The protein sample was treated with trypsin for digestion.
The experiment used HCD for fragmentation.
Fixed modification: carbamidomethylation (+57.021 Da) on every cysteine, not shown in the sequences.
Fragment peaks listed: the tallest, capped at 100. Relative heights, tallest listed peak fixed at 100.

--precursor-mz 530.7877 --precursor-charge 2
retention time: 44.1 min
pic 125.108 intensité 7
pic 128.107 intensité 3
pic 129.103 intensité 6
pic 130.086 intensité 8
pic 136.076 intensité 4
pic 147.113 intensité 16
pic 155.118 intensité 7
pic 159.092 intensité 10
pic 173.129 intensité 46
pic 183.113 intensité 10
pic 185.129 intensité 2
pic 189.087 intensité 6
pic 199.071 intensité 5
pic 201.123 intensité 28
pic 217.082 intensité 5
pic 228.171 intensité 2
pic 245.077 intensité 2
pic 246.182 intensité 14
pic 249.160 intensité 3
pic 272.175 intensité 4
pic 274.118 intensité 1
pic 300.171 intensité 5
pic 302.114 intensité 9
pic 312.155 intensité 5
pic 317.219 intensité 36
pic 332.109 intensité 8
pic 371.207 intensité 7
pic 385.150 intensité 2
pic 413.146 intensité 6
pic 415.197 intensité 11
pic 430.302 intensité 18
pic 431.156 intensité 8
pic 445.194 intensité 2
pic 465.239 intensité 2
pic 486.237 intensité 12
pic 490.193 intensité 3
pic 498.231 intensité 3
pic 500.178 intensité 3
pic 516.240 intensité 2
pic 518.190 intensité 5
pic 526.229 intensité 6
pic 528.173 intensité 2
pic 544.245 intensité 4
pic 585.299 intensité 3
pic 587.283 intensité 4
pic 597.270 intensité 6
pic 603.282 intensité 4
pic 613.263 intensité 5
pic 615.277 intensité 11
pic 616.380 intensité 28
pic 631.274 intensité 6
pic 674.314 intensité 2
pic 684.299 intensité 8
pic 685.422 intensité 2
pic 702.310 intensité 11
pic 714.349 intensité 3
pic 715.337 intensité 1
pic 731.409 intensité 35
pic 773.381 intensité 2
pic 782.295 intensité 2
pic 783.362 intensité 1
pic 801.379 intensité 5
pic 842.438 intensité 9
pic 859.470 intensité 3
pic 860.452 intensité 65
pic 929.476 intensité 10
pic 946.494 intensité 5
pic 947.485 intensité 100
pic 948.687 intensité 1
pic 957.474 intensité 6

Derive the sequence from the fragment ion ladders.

Precursor m/z 530.7877 at 2+ works out to 1059.561 Da neutral mass.

y series, C-terminal end first, starting from the mass of water plus a proton (19.018):
y1 147.113: +128.095 = K
y2 246.182: +99.069 = V
y3 317.219: +71.037 = A
y4 430.302: +113.083 = L/I
y5 616.380: +186.078 = W
y6 731.409: +115.029 = D
y7 860.452: +129.043 = perhaps E
y8 947.485: +87.033 = S
Whole peptide (MH+) minus the last y ion: 113.08 = L/I

b series, read from the N-terminus, beginning at a proton (1.007):
b2 201.123: +200.116 = a mass that would fit L/I + S, or T + V
b4 445.194: +244.071 = a mass that would fit D + E, or M(+15.99) + P
b5 631.274: +186.080 = W

So far the sequence reads LS[129.043 Da]DWLAVK, with masses in place of the unread parts. L is written for L/I.

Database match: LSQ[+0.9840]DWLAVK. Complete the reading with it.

129.043: Q[+0.9840], 129.043 by calculation
The peptide's calculated mass is 1059.560 Da.

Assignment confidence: high, 99%
Assignments: 947.485 is y8, 860.452 is y7, 173.129 is a2, 317.219 is y3, 731.409 is y6, 201.123 is b2, 616.380 is y5, 430.302 is y4, 147.113 is y1, 246.182 is y2, 486.237 is internal DWLA, 415.197 is internal DWL, 159.092 is imm. W, 183.113 is b2-H2O, 929.476 is y8-H2O, 842.438 is y7-H2O, 302.114 is internal DW, 332.109 is internal SQ[+0.9840]D, 431.156 is internal Q[+0.9840]DW, 130.086 is y1-NH3, 371.207 is internal WLA, 129.103 is y1-H2O, 631.274 is b5, 189.087 is internal SQ[+0.9840]-CO, 300.171 is internal WL, 518.190 is internal SQ[+0.9840]DW, 613.263 is b5-H2O, 217.082 is internal SQ[+0.9840], 199.071 is internal SQ[+0.9840]-H2O, 312.155 is b3-H2O, 544.245 is internal Q[+0.9840]DWL, 603.282 is a5, 272.175 is internal WL-CO, 228.171 is y2-H2O, 245.077 is internal Q[+0.9840]D, 445.194 is b4, 465.239 is y8-H2O²⁺, 185.129 is internal LA, 274.118 is internal DW-CO